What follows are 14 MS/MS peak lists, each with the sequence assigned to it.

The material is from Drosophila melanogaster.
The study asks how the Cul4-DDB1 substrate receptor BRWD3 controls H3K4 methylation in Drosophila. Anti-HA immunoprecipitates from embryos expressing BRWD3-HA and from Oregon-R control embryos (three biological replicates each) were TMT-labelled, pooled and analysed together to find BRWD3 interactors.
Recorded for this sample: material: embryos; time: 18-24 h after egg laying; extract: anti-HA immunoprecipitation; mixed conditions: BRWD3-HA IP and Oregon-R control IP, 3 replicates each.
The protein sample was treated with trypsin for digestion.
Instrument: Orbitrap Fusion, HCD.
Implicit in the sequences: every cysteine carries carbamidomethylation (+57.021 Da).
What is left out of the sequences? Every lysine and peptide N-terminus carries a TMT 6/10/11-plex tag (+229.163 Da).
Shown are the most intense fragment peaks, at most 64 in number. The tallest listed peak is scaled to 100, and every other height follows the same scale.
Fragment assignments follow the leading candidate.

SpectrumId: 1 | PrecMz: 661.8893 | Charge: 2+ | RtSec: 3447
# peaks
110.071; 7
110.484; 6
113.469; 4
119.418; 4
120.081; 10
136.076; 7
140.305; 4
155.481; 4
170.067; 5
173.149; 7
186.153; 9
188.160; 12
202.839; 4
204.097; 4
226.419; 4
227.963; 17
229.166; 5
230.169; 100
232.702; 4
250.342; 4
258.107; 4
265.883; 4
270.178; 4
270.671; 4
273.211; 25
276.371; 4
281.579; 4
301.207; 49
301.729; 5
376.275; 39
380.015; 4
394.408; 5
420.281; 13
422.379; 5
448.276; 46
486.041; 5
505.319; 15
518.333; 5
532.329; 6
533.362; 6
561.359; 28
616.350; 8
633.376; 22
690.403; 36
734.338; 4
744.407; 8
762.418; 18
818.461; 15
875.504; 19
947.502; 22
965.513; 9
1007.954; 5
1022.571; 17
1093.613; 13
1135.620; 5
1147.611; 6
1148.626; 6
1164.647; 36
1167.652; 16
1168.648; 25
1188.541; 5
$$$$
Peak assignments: y1 (376.275), y2 (505.319), y3 (633.376), y4 (762.418), y5 (875.504), y6 (1022.571), b1 (301.207), b2 (448.276), b3 (561.359), b4 (690.403), b5 (818.461), b6 (947.502), y3-NH3 (616.350), y4-H2O (744.407), a1 (273.211), a2 (420.281), a3 (533.362), internal EQ (258.107), imm. F (120.081), cleaved tag (230.169)
First choice: AFLEQEK
Assignment confidence: 95%
Residues the ladder does not order: none

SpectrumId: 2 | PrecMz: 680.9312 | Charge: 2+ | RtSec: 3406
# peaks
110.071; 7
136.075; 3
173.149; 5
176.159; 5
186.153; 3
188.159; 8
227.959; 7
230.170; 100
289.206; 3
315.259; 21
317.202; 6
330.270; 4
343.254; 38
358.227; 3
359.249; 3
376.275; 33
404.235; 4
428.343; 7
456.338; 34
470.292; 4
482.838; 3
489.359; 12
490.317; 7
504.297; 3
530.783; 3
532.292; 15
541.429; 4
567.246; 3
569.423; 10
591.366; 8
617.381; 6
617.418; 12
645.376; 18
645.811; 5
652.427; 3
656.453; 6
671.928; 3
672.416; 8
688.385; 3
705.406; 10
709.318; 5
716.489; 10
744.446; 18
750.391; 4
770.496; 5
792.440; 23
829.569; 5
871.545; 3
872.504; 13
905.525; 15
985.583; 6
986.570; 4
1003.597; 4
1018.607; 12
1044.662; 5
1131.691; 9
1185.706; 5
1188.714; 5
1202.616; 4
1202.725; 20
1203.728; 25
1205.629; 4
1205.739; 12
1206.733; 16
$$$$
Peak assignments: y1 (376.275), y2 (490.317), y3 (591.366), y4 (705.406), y5 (792.440), y6 (905.525), y7 (1018.607), b1 (343.254), b2 (456.338), b3 (569.423), b4 (656.453), b5 (770.496), b6 (871.545), b7 (985.583), y1-NH3 (359.249), y4-NH3 (688.385), a1 (315.259), a2 (428.343), a3 (541.429), prec-H2O++ (671.928), prec-NH3++ (672.416), cleaved tag (230.170)
First choice: LIISNTNK
Assignment confidence: 99%
Residues the ladder does not order: none

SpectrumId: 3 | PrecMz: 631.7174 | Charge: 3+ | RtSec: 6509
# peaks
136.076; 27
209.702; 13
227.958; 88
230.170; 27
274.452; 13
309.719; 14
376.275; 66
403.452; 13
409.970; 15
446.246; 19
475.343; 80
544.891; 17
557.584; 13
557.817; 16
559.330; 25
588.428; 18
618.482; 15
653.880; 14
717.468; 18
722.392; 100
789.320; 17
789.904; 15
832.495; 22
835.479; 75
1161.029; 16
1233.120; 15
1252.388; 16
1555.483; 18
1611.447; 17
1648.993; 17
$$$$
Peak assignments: y1 (376.275), y2 (475.343), y3 (588.428), y4 (717.468), y5 (832.495), b2 (446.246), b3 (559.330), b4 (722.392), b5 (835.479), imm. Y (136.076), cleaved tag (230.170)
First choice: ESIYLLLDEIVK
Assignment confidence: 99%
Residues the ladder does not order: E1-S2

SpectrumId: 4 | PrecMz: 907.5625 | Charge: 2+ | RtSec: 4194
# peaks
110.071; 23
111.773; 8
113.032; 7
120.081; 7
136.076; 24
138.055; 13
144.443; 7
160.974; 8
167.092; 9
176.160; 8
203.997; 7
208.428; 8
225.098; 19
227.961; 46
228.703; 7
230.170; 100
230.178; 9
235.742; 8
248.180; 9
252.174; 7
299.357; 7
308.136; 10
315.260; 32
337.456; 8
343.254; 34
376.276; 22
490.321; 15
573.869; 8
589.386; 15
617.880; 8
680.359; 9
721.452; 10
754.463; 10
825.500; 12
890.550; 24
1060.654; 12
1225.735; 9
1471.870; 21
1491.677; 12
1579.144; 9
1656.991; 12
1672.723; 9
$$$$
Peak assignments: y1 (376.276), y2 (490.321), y3 (589.386), y6 (890.550), y8 (1060.654), y13 (1471.870), b1 (343.254), b6 (754.463), b7 (825.500), b11 (1225.735), a1 (315.260), cleaved tag (230.170)
First choice: LPSGGLAVTTVVNK
Assignment confidence: 99%
Residues the ladder does not order: P2-L6, T9-V11

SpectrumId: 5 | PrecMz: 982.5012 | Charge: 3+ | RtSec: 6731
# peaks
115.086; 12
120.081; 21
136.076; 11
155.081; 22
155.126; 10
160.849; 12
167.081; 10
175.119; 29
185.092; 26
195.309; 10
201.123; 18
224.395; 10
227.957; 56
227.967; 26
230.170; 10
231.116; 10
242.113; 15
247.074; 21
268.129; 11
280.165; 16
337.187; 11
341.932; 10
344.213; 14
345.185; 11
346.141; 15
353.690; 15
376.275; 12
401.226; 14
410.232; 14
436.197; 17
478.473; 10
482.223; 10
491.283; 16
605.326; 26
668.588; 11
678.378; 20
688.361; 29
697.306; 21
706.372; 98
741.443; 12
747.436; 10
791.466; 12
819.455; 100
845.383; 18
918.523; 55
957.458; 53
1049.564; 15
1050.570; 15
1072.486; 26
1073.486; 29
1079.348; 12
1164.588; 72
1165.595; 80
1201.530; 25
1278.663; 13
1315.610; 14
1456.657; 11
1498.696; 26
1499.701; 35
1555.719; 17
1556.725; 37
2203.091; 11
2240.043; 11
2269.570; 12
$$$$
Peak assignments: y1 (175.119), y3 (436.197), y5 (697.306), y7 (957.458), y8 (1072.486), y9 (1201.530), y12 (1498.696), y13 (1555.719), b1 (344.213), b2 (491.283), b3 (605.326), b4 (706.372), b5 (819.455), b6 (918.523), b7 (1049.564), b8 (1164.588), b4-H2O (688.361), a4 (678.378), a5 (791.466), internal GP (155.081), internal PS-H2O (167.081), internal PS (185.092), internal SL (201.123), internal VM (231.116), internal GPS (242.113), internal MD (247.074), internal VMD (346.141), imm. F (120.081), cleaved tag (230.170), b7 M+1 (1050.570), y8 M+1 (1073.486), b8 M+1 (1165.595), y12 M+1 (1499.701)
First choice: NFNTLVMDLLGPSLEDLFNFCTR
Assignment confidence: 90%
Residues the ladder does not order: P12-L14, L17-F18, N19-F20, C21-T22

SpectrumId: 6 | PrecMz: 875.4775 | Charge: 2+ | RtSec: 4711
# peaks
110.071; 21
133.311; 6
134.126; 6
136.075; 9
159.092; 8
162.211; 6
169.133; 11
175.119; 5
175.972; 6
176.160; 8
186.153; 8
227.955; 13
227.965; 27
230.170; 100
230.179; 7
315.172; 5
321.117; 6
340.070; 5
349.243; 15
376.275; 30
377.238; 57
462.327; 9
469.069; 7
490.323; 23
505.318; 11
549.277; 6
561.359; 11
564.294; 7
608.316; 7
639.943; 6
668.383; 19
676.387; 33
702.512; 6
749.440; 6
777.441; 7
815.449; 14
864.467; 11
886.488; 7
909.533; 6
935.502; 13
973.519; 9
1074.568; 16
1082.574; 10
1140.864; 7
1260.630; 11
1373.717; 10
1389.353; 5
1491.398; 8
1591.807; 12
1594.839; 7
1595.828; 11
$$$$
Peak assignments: y1 (376.275), y2 (505.318), y3 (668.383), y4 (815.449), y5 (886.488), y6 (973.519), y7 (1074.568), y9 (1260.630), y10 (1373.717), b1 (377.238), b2 (490.323), b3 (561.359), b4 (676.387), b5 (777.441), b6 (864.467), b7 (935.502), b8 (1082.574), a1 (349.243), a2 (462.327), a5 (749.440), imm. Y (136.075), cleaved tag (230.170)
First choice: FIADTSAFYEK
Assignment confidence: 99%
Residues the ladder does not order: none

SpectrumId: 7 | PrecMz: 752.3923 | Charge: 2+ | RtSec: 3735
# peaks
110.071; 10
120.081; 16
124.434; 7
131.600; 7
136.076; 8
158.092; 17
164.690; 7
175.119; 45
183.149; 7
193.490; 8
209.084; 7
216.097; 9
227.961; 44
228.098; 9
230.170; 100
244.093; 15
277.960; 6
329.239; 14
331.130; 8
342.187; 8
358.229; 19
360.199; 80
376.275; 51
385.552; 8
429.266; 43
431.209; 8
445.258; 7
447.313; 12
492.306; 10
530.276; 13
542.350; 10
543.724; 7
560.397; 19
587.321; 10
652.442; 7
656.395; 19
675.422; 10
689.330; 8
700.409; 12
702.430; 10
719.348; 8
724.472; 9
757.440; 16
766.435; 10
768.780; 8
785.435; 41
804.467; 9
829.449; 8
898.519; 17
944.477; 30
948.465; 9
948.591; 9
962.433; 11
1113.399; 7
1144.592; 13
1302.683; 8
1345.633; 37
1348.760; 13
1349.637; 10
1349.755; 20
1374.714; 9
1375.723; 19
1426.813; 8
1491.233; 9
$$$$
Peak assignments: y1 (175.119), y3 (360.199), y6 (719.348), y8 (962.433), b2 (358.229), b3 (429.266), b4 (542.350), b5 (656.395), b6 (785.435), b7 (898.519), b9 (1144.592), y1-NH3 (158.092), y3-H2O (342.187), a6 (757.440), cleaved tag (230.170)
First choice: GAAINELMDQGR
Assignment confidence: 99%
Residues the ladder does not order: G1-A2, M8-D9, Q10-G11

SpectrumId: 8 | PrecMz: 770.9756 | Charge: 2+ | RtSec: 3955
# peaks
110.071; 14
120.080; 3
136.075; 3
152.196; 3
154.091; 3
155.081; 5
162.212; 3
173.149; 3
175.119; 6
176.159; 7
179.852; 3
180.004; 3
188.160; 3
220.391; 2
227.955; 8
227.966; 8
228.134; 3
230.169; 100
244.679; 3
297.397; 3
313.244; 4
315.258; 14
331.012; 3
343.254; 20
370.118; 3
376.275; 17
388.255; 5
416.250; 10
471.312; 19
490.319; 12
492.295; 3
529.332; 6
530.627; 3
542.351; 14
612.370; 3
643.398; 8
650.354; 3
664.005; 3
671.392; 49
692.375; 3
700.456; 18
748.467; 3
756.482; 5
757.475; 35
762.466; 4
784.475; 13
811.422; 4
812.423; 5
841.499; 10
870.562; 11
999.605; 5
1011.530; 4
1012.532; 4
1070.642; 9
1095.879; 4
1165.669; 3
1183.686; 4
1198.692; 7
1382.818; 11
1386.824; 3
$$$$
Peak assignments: y1 (376.275), y2 (490.319), y4 (700.456), y5 (757.475), y6 (870.562), y7 (999.605), y8 (1070.642), y9 (1198.692), b1 (343.254), b2 (471.312), b3 (542.351), b4 (671.392), b5 (784.475), b6 (841.499), b9 (1165.669), a1 (315.258), a4 (643.398), a5 (756.482), prec-NH3++ (762.466), internal GP (155.081), internal LN (228.134), cleaved tag (230.169)
First choice: LQAEIGPLNK
Assignment confidence: 99%
Residues the ladder does not order: P7-L8

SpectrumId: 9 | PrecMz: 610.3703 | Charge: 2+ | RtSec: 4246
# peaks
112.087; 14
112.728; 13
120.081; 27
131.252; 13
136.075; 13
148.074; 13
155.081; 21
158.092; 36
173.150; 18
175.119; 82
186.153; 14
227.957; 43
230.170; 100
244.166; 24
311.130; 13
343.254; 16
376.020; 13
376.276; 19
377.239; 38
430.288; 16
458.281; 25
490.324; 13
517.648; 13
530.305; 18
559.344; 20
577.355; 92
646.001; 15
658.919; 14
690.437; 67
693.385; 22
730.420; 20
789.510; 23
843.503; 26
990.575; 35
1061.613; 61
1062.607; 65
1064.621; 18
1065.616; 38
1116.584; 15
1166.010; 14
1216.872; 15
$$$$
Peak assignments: y1 (175.119), y4 (530.305), y6 (730.420), y7 (843.503), b1 (377.239), b2 (490.324), b3 (577.355), b4 (690.437), b5 (789.510), y1-NH3 (158.092), b3-H2O (559.344), imm. R-NH3 (112.087), imm. F (120.081), cleaved tag (230.170)
First choice: FLSIVQQR
Assignment confidence: 99%
Residues the ladder does not order: none

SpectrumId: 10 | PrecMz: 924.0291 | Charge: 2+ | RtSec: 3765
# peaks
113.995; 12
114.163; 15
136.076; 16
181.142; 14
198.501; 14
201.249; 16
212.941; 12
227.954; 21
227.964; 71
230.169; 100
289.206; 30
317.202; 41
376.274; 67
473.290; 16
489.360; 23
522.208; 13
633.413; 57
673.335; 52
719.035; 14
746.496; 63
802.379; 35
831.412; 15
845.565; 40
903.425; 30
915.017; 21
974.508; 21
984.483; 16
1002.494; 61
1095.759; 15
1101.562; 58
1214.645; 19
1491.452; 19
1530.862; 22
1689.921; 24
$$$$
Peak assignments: y1 (376.274), y2 (489.360), y4 (633.413), y5 (746.496), y6 (845.565), y13 (1530.862), b1 (317.202), b5 (673.335), b6 (802.379), b7 (903.425), b8 (1002.494), b9 (1101.562), b10 (1214.645), b8-H2O (984.483), a1 (289.206), a3 (473.290), prec-H2O++ (915.017), cleaved tag (230.169)
First choice: SPSGDETVVIGSIK
Assignment confidence: 99%
Residues the ladder does not order: P2-D5, G11-S12

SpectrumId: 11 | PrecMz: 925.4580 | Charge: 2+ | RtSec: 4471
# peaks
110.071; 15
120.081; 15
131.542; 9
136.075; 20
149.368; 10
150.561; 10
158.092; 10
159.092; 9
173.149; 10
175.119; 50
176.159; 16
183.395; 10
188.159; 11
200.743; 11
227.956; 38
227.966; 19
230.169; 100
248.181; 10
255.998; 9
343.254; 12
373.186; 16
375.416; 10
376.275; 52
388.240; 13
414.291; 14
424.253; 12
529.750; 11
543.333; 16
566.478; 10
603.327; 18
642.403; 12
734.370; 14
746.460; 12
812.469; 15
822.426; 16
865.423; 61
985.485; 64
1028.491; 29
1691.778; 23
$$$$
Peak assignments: y1 (175.119), y6 (822.426), y7 (985.485), b2 (388.240), b4 (603.327), b6 (865.423), b7 (1028.491), y1-NH3 (158.092), internal PFQ (373.186), imm. F (120.081), imm. Y (136.075), cleaved tag (230.169)
First choice: TGSQFDYPFQFQR
Assignment confidence: 90%
Residues the ladder does not order: T1-G2, S3-Q4, F5-D6, P8-Q12

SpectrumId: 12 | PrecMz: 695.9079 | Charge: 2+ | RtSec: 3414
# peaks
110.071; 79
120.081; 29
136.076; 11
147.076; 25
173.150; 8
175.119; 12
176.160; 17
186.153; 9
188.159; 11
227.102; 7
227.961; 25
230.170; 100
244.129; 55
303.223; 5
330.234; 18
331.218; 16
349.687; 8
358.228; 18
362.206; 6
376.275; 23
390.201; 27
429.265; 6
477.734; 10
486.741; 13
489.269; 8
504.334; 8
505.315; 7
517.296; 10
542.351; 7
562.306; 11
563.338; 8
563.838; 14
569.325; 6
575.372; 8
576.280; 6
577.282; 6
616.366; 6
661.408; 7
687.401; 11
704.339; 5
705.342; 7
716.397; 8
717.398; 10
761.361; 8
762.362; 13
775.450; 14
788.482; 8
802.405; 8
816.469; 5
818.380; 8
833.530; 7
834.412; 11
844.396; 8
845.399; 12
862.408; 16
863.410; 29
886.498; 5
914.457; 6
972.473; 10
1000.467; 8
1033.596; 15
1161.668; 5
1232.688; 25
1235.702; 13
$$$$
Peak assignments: y1 (376.275), y2 (505.315), y4 (661.408), y5 (775.450), b1 (331.218), b2 (517.296), b3 (616.366), b6 (886.498), a1 (303.223), prec-NH3++ (687.401), cleaved tag (230.170)
First choice: TWVNGVEK
Assignment confidence: 90%
Residues the ladder does not order: G5-V6

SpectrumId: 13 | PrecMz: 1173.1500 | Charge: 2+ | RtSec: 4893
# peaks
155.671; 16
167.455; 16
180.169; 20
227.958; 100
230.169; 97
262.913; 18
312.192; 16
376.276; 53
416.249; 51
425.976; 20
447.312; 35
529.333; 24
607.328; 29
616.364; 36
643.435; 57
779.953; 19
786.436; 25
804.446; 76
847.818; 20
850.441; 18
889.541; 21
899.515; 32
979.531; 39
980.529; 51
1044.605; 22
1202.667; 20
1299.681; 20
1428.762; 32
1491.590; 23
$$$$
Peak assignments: y1 (376.276), y2 (447.312), y4 (643.435), y7 (1044.605), y9 (1202.667), y11 (1428.762), b1 (416.249), b2 (529.333), b3 (616.364), b5 (804.446), b5-H2O (786.436), b6-H2O (899.515), cleaved tag (230.169)
First choice: WISTSIPESAWNTPVAK
Assignment confidence: 99%
Residues the ladder does not order: T4-S5, P7-E8, S9-A10, W11-T13, P14-V15

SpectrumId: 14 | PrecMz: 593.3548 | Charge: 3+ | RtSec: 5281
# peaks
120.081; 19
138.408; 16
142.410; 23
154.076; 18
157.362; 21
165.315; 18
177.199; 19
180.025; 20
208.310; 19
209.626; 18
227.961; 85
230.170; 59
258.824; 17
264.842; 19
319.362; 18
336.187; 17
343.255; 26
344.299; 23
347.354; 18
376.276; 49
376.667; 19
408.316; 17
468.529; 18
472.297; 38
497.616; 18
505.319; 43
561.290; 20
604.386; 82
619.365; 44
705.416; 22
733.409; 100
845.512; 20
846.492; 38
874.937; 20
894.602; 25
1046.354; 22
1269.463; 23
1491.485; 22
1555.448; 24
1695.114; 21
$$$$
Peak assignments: y1 (376.276), y2 (505.319), y3 (604.386), b1 (343.255), b2 (472.297), b3 (619.365), b4 (733.409), b5 (846.492), a4 (705.416), imm. F (120.081), cleaved tag (230.170)
First choice: IEFNLNTLVEK
Assignment confidence: 99%
Residues the ladder does not order: N6-L8